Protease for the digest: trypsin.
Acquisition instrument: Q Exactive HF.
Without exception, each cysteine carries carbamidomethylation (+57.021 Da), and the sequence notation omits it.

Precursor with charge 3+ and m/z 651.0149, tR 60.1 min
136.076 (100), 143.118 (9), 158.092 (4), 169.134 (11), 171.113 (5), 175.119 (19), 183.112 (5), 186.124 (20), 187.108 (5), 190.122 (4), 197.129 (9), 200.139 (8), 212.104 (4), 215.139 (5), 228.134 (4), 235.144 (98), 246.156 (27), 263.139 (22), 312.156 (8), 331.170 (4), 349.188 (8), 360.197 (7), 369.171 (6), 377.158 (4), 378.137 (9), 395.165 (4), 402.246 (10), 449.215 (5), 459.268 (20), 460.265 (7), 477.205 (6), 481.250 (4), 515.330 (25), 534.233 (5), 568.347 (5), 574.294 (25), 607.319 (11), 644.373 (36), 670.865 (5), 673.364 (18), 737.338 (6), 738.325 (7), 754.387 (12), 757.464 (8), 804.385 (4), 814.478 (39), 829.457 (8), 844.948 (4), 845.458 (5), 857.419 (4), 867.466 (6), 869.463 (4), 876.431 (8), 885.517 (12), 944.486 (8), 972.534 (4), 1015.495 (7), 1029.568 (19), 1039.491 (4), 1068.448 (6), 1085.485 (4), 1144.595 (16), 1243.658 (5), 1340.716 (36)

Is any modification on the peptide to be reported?
No modifications to list.

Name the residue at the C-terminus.
Arginine, symbol R.

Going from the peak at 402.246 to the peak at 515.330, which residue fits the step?
The peaks are 113.084 apart, matching leucine or isoleucine (L/I) with residue mass 113.084.

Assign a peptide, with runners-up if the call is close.
YVYGKPVDGSAGLEINIR - 99%

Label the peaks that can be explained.
175.119	y_1
402.246	y_3
515.330	y_4
644.373	y_5
757.464	y_6
814.478	y_7
885.517	y_8
1029.568	y_10
1144.595	y_11
1243.658	y_12
1340.716	y_13
670.865	y_13²⁺
844.948	y_16²⁺
263.139	b_2
158.092	y_1-NH3
235.144	a_2
143.118	internal GL-CO
169.134	internal PV-CO
171.113	internal GL
186.124	internal GK
197.129	internal PV
200.139	internal IN-CO
228.134	internal IN
312.156	internal PVD
349.188	internal YGK
136.076	imm. Y
845.458	y_16²⁺+i